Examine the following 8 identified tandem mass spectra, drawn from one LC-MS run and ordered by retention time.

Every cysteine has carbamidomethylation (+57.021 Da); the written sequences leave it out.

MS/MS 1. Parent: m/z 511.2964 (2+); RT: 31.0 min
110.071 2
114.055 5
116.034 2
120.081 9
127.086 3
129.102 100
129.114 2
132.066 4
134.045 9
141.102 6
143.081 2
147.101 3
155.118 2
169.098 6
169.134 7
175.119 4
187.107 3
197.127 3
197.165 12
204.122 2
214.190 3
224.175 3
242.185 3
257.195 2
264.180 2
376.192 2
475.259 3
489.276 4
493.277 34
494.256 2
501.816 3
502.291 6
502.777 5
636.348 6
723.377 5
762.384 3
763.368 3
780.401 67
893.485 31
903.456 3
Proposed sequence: KIGSFLSNR
Confidence: high, 99%
Peak annotations:
imm. F: 120.081
imm. R: 129.114
y1: 175.119
a2: 214.190
b2-H2O: 224.175
b2: 242.185
y3: 376.192
y4: 489.276
prec-H2O 2+: 502.291
prec-NH3 2+: 502.777
y5: 636.348
y6: 723.377
y7-H2O: 762.384
y7-NH3: 763.368
y7: 780.401
y8: 893.485

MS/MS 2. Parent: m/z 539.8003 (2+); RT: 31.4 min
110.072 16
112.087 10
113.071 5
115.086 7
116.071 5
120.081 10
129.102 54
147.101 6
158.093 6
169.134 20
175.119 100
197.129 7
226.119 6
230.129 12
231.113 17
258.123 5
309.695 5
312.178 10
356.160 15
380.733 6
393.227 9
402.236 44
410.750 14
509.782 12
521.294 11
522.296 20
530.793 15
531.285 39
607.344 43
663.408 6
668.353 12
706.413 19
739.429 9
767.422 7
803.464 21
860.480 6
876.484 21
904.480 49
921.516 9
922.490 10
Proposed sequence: (-17.03)-QFPVGRVHR
Confidence: high, 99%
Peak annotations:
imm. H: 110.072
imm. R-NH3: 112.087
imm. F: 120.081
y1-NH3: 158.093
int PV-CO: 169.134
y1: 175.119
int PV: 197.129
a2: 231.113
y2: 312.178
b3: 356.160
y7-NH3 2+: 402.236
y7 2+: 410.750
prec-H2O 2+: 530.793
prec-NH3 2+: 531.285
y5-NH3: 607.344
b6: 668.353
y6-NH3: 706.413
a7: 739.429
b7: 767.422
y7-NH3: 803.464
a8: 876.484
b8: 904.480

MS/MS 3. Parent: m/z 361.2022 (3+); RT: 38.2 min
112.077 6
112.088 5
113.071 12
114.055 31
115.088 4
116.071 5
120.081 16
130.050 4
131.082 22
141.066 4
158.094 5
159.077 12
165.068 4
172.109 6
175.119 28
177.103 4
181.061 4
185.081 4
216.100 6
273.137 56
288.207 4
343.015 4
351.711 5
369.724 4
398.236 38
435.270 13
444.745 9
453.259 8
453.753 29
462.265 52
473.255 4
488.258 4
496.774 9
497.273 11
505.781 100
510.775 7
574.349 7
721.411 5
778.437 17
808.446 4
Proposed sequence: ASQGFRFLR
Confidence: high, 99%
Peak annotations:
imm. R-NH3: 112.088
imm. F: 120.081
a2: 131.082
b2-H2O: 141.066
y1-NH3: 158.094
b2: 159.077
y1: 175.119
int SQ: 216.100
y2: 288.207
y5 2+: 369.724
y6 2+: 398.236
y3: 435.270
y7-NH3 2+: 453.753
y7 2+: 462.265
y8-H2O 2+: 496.774
y8-NH3 2+: 497.273
y8 2+: 505.781
y4-NH3: 574.349
y5-NH3: 721.411
y6-NH3: 778.437

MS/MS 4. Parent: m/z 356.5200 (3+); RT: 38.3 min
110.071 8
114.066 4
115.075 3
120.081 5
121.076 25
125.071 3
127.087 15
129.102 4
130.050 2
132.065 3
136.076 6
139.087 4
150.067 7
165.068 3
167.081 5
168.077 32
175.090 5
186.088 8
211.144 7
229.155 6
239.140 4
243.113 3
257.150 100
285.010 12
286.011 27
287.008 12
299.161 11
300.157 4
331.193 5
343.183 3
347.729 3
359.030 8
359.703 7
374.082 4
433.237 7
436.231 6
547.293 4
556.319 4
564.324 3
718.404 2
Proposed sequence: AMFGPKGFGR
Confidence: fairly high, 90%
Peak annotations:
imm. F: 120.081
a2: 175.090
y6 2+: 331.193
y7 2+: 359.703
y8 2+: 433.237
y4: 436.231
y5: 564.324
y7: 718.404

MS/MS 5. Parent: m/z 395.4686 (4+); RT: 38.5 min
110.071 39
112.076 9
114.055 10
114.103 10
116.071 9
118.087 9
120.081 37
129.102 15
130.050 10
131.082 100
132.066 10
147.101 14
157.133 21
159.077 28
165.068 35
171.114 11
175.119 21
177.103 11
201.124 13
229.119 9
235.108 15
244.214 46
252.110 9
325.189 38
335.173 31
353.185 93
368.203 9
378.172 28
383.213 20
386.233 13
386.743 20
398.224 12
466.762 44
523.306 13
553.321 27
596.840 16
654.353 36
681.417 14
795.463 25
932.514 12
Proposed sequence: SALDFLHNKGIAHR
Confidence: high, 99%
Peak annotations:
imm. H: 110.071
imm. F: 120.081
a2: 131.082
b2: 159.077
int GI: 171.114
y1: 175.119
int LD-CO: 201.124
int LD: 229.119
int HN: 252.110
y3: 383.213
y8 2+: 466.762
y9 2+: 523.306
y5: 553.321
y10 2+: 596.840
y11 2+: 654.353
y6: 681.417
y7: 795.463
y8: 932.514

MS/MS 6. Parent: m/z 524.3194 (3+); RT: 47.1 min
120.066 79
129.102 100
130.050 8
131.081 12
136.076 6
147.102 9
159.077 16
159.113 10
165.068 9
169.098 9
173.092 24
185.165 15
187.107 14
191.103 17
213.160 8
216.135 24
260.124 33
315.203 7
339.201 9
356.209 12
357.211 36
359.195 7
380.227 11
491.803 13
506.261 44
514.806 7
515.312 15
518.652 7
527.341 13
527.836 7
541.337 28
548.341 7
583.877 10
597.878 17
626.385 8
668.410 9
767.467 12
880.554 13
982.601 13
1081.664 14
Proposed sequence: VSKPTLKEVVIVSAT
Confidence: high, 99%
Peak annotations:
y1: 120.066
int SA-CO: 131.081
int SA: 159.077
a2: 159.113
b2-H2O: 169.098
y2-H2O: 173.092
int VI-CO: 185.165
b2: 187.107
y2: 191.103
int VI: 213.160
int SK: 216.135
y3-H2O: 260.124
b3: 315.203
y4-H2O: 359.195
b9 2+: 491.803
prec-NH3 3+: 518.652
b10 2+: 541.337
b11 2+: 597.878
b6: 626.385
b9: 982.601
b10: 1081.664

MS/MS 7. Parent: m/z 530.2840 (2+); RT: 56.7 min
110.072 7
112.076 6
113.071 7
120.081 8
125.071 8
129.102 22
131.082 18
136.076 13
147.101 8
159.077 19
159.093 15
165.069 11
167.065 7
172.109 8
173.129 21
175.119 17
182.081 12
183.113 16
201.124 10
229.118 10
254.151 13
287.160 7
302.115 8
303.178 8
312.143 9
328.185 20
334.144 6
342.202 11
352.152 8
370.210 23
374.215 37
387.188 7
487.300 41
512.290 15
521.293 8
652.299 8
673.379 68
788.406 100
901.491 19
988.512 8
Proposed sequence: ASIDWLAQR
Confidence: high, 99%
Peak annotations:
a2: 131.082
b2: 159.077
imm. W: 159.093
int SI-CO: 173.129
y1: 175.119
int SI-H2O: 183.113
int SI: 201.124
int ID: 229.118
b3-H2O: 254.151
int DW: 302.115
y2: 303.178
y3: 374.215
b4: 387.188
y4: 487.300
y5: 673.379
y6: 788.406
y7: 901.491

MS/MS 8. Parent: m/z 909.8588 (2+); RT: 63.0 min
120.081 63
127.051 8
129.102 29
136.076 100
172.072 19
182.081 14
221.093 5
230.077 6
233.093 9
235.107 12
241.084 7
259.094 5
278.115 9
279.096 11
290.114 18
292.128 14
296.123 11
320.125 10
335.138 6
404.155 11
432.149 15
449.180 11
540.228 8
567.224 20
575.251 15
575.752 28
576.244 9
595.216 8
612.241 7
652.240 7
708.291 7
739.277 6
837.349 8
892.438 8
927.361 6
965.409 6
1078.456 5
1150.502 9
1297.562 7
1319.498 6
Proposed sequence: YGGGNYGSGNYNDFGNY
Confidence: high, 99%
Peak annotations:
imm. F: 120.081
imm. Y: 136.076
int GN: 172.072
y1: 182.081
b2: 221.093
int ND: 230.077
b3: 278.115
y2-NH3: 279.096
y2: 296.123
int DFG: 320.125
b4: 335.138
b5-NH3: 432.149
b5: 449.180
b6-NH3: 595.216
b6: 612.241
b7-NH3: 652.240
b8-NH3: 739.277
b10: 927.361
b13: 1319.498

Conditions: Source organism: Homo sapiens. Cell pellets lysed in CHAPS buffer; HLA-I complexes immunoprecipitated with W6/32 on magnetic protein A beads; acid elution, C18 cleanup, stepwise acetonitrile fractions pooled into three pools; nanoLC C18 90-min gradient, Orbitrap Exploris 480 DDA, HCD. Conditions of this sample: strain: BT245; material: cells; genotype: H3K27M mutant (parental); health: diffuse midline glioma, H3K27-altered; treatment: untreated; medium: tumour stem medium; extract: HLA class I immunoprecipitation (W6/32). Data were acquired on peptides that had not been treated with a protease. Measured on Orbitrap Exploris 480 (HCD).